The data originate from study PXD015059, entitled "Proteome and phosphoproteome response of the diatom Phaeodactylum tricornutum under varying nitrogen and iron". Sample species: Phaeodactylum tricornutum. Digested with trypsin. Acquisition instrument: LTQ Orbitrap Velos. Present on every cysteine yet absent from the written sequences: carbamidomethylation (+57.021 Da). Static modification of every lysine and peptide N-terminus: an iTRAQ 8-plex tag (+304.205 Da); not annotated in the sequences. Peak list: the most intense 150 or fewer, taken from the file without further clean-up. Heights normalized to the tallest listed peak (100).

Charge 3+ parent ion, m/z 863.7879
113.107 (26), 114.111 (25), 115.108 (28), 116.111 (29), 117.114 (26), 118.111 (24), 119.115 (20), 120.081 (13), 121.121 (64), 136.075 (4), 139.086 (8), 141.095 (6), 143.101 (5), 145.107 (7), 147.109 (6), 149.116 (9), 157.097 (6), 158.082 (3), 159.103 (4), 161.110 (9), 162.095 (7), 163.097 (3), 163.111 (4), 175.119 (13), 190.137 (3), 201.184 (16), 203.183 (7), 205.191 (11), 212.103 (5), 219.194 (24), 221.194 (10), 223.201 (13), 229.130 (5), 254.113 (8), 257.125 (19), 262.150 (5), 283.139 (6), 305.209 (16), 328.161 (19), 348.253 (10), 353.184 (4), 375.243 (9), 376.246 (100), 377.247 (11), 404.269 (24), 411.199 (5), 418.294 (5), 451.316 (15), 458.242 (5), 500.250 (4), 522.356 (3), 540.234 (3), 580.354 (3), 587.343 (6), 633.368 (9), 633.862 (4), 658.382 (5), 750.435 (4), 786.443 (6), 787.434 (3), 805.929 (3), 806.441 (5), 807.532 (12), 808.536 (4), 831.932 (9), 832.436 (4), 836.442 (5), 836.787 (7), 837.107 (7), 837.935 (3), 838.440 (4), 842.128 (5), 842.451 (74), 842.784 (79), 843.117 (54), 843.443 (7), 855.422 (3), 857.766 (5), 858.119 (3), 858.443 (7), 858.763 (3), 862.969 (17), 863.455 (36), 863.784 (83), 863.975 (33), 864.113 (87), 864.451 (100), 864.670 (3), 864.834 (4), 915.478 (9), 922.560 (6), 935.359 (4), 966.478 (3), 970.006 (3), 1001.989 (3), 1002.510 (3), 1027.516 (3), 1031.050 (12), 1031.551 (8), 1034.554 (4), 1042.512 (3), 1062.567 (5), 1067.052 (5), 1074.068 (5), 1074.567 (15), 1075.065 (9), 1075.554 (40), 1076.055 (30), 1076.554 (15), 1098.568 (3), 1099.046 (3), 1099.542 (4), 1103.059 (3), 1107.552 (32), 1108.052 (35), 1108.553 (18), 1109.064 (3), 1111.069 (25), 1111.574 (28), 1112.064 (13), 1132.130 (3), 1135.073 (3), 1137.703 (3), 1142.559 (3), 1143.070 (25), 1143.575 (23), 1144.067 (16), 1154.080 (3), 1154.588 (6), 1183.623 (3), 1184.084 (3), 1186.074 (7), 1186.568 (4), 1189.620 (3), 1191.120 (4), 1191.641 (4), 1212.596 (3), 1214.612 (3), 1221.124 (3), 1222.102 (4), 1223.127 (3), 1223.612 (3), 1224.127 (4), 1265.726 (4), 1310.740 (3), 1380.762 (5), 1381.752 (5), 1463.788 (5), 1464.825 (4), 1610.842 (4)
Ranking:
#1 APNAQEFM[+15.9949]DETIDKLSR (0.99)
Modifications: oxidation on M8; Elemental formula: C97[13C]14H181N29[15N]2O37S; Matched intensity: 61%; Bond coverage: 11 of 16; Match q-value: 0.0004; Protein: asparagine synthase (glutamine-hydrolyzing) (PTTT1_LOCUS26510, A0A8J9X5K3); Position in protein: 148-164; Species: Phaeodactylum tricornutum; Observed mass: 2588.342 Da
Peak assignments:
- 175.119: y1
- 262.150: y2
- 807.532: y4
- 404.269: y4²⁺
- 922.560: y5
- 1265.726: y8
- 633.368: y8²⁺
- 1380.762: y9
- 837.935: y11²⁺
- 966.478: y13²⁺
- 1001.989: y14²⁺
- 1107.552: y16²⁺
- 376.246: b1
- 587.343: b3
- 658.382: b4
- 786.443: b5
- 915.478: b6
- 1463.788: y10-CH4SO
- 970.006: y14-CH4SO²⁺
- 1075.554: y16-CH4SO²⁺
- 1099.046: b14-H2O²⁺
- 348.253: a1
- 842.451: precursor-CH4SO³⁺
- 857.766: precursor-H2O³⁺
- 858.119: precursor-NH3³⁺
- 863.784: precursor³⁺
- 283.139: internal PNA
- 411.199: internal PNAQ
- 305.209: intact tag
- 113.107: reporter ion
- 114.111: reporter ion
- 115.108: reporter ion
- 116.111: reporter ion
- 117.114: reporter ion
- 118.111: reporter ion
- 119.115: reporter ion
- 121.121: reporter ion
- 377.247: b1 M+1
- 808.536: y4 M+1
- 838.440: y11²⁺ M+1
- 842.784: precursor-CH4SO³⁺ M+1
- 843.117: precursor-CH4SO³⁺ M+2
- 864.113: precursor³⁺ M+1
- 864.451: precursor³⁺ M+2
- 1076.055: y16-CH4SO²⁺ M+1
- 1076.554: y16-CH4SO²⁺ M+2
- 1099.542: b14-H2O²⁺ M+1
- 1108.052: y16²⁺ M+1
- 1108.553: y16²⁺ M+2
- 1109.064: y16²⁺ M+3